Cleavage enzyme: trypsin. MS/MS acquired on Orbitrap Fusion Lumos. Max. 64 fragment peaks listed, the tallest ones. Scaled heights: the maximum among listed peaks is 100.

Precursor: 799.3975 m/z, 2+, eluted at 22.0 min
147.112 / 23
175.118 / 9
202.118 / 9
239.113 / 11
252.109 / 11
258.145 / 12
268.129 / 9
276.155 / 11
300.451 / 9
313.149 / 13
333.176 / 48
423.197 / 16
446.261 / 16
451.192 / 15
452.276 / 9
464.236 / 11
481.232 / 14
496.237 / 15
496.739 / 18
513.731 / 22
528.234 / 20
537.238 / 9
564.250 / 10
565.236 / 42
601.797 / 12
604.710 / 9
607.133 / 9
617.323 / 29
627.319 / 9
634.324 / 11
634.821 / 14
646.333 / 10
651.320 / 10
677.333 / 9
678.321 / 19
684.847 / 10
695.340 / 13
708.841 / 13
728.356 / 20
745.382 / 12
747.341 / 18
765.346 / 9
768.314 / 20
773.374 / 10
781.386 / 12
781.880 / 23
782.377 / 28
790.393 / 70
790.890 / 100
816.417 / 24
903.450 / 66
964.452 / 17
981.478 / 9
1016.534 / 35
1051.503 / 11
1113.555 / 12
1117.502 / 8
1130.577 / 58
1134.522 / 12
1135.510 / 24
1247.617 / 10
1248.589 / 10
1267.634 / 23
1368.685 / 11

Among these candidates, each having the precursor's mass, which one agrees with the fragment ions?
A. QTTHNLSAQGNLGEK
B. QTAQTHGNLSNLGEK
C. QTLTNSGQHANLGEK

QTTHNLSAQGNLGEK, listed as A. Matched b and y ions stand at 17 for A, 6 for B and 6 for C.

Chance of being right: 99%
Fragment ions: 147.112 (y1) | 202.118 (a2) | 239.113 (int. TH) | 252.109 (int. HN) | 258.145 (y2-H2O) | 276.155 (y2) | 313.149 (b3-H2O) | 333.176 (y3) | 446.261 (y4) | 451.192 (b4-NH3) | 564.250 (b5-H2O) | 565.236 (b5-NH3) | 617.323 (y6) | 634.324 (y12(2+)) | 634.821 (y12(2+)+i) | 677.333 (b6-H2O) | 678.321 (b6-NH3) | 684.847 (y13(2+)) | 695.340 (b6) | 728.356 (y7-NH3) | 745.382 (y7) | 765.346 (b7-NH3) | 782.377 (b7) | 790.393 (p-H2O(2+)) | 790.890 (p-NH3(2+)) | 816.417 (y8) | 903.450 (y9) | 964.452 (b9-NH3) | 981.478 (b9) | 1016.534 (y10) | 1113.555 (y11-NH3) | 1130.577 (y11) | 1134.522 (b11-H2O) | 1135.510 (b11-NH3) | 1247.617 (b12-H2O) | 1248.589 (b12-NH3) | 1267.634 (y12) | 1368.685 (y13)